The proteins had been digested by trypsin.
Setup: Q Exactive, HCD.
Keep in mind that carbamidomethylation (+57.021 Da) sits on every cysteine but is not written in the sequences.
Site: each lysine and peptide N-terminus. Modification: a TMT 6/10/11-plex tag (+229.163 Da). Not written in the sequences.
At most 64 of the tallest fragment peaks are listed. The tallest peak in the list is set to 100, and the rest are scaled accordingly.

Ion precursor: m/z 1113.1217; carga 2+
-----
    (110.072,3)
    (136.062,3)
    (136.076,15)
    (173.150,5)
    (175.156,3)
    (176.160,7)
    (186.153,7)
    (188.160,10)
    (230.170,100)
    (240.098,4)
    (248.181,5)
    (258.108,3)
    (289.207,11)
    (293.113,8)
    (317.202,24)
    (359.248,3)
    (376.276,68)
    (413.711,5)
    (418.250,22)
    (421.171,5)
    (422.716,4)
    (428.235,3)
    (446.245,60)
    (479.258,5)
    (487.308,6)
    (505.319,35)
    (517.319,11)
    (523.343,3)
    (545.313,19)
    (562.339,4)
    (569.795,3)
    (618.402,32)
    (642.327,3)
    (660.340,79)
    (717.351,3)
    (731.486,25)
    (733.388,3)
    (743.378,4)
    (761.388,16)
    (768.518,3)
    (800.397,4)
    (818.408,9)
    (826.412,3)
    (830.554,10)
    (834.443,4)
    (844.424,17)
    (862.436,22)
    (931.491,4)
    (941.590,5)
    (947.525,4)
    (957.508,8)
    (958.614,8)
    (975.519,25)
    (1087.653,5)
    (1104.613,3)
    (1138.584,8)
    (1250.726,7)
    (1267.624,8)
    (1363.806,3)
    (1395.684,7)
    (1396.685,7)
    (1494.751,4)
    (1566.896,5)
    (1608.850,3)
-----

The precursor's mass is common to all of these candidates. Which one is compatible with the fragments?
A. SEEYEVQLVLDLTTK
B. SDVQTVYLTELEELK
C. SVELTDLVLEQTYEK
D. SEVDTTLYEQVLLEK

Result: D, SEVDTTLYEQVLLEK. Totals of matched b and y ions: 3 for A, 4 for B, 4 for C and 20 for D.

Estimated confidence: almost certain
Peak annotations:
  136.076 immonium Y
  230.170 intact tag
  240.098 EQ-H2O internal
  258.108 EQ internal
  289.207 a(1)
  293.113 YE internal
  317.202 b(1)
  359.248 y(1)-NH3
  376.276 y(1)
  418.250 a(2)
  421.171 YEQ internal
  428.235 b(2)-H2O
  446.245 b(2)
  487.308 y(2)-H2O
  505.319 y(2)
  517.319 a(3)
  545.313 b(3)
  618.402 y(3)
  642.327 b(4)-H2O
  660.340 b(4)
  731.486 y(4)
  733.388 a(5)
  743.378 b(5)-H2O
  761.388 b(5)
  830.554 y(5)
  834.443 a(6)
  844.424 b(6)-H2O
  862.436 b(6)
  941.590 y(6)-NH3
  947.525 a(7)
  957.508 b(7)-H2O
  958.614 y(6)
  975.519 b(7)
  1087.653 y(7)
  1104.613 p-NH3++
  1138.584 b(8)
  1250.726 y(8)
  1267.624 b(9)
  1363.806 y(9)
  1395.684 b(10)
  1396.685 b(10) M+1
  1494.751 b(11)